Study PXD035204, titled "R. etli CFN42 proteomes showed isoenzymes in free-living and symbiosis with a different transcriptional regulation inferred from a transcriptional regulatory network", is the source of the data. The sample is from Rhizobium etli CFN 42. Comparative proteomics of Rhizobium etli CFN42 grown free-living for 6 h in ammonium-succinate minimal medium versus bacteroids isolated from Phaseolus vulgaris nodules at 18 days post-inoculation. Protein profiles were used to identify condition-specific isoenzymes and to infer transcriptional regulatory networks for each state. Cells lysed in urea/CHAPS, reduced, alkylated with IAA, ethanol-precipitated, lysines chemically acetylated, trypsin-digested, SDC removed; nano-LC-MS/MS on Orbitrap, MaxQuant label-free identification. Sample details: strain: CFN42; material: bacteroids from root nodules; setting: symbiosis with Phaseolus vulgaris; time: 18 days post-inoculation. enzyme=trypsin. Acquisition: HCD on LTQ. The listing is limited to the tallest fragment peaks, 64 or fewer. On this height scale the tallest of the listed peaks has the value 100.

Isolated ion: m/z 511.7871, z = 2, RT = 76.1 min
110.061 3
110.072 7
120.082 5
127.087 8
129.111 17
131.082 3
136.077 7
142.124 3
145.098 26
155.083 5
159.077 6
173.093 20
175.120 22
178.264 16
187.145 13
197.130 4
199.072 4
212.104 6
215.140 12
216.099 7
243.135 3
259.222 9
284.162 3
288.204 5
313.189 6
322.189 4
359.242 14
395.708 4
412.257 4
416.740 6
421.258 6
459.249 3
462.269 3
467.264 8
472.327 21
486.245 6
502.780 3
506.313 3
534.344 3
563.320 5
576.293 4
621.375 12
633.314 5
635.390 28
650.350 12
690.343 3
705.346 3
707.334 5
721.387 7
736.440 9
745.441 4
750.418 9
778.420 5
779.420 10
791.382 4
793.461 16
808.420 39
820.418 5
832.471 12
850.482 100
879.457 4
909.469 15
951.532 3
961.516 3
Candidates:
1. ATGGTYLALR (0.99)
Modifications: none
Elemental formula: C45H75N13O14
Explained intensity: 52%
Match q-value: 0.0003
Protein: Transport secretion system IV, VirB4 protein (virB4a, Q2K2D4)
Species: Rhizobium etli
Observed mass: 1021.560 Da
Order not shown by the fragments: none
Assignments: {"131.082": "TG-CO internal", "136.077": "immonium Y", "145.098": "a2", "155.083": "b2-H2O", "159.077": "TG internal", "173.093": "b2", "175.120": "y1", "212.104": "b3-H2O", "216.099": "TGG internal", "288.204": "y2", "359.242": "y3", "416.740": "y8-H2O 2+", "467.264": "y9-H2O 2+", "472.327": "y4", "502.780": "precursor-H2O 2+", "635.390": "y5", "736.440": "y6", "793.461": "y7", "832.471": "y8-H2O", "850.482": "y8", "951.532": "y9"}